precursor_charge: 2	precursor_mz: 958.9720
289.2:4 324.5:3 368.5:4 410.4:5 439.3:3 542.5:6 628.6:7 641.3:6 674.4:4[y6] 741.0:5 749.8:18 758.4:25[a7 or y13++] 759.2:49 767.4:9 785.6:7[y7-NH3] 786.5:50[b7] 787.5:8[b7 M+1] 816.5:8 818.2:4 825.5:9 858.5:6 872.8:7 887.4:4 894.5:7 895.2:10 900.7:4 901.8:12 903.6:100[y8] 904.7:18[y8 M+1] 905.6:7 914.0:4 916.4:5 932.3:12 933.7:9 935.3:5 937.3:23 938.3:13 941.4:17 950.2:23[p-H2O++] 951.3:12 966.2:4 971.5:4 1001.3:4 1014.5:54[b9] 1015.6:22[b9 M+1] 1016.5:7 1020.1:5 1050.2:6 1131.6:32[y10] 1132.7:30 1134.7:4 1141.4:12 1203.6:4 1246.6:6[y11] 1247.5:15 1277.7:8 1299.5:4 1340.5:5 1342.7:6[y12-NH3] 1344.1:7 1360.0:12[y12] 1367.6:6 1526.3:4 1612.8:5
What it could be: {"ATNDRLDIDTQTQNVGR": "very likely"}
Molecular formula: C76H129N27O31
Precursor mass error: -2.8 ppm
Matched intensity: 46%
Cleavages seen: 5 of 16
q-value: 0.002
Protein match: Uncharacterized protein (M408DRAFT_21830, A0A0C3B2J6)
Position in protein: 17-33
Organism: Serendipita vermifera
Measured neutral mass: 1915.929 Da

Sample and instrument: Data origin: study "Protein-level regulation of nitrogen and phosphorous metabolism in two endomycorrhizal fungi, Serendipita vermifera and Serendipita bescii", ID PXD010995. In terms of species, the sample is from Serendipita vermifera MAFF 305830. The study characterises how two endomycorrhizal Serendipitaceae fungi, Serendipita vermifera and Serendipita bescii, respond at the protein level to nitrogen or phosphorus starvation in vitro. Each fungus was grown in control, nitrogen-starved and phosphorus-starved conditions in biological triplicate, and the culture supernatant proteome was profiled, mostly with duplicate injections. Experimental condition: method: 2D LC-MS/MS, LTQ Orbitrap. The digestion used trypsin. Expect fragment mass errors of up to 0.5 m/z.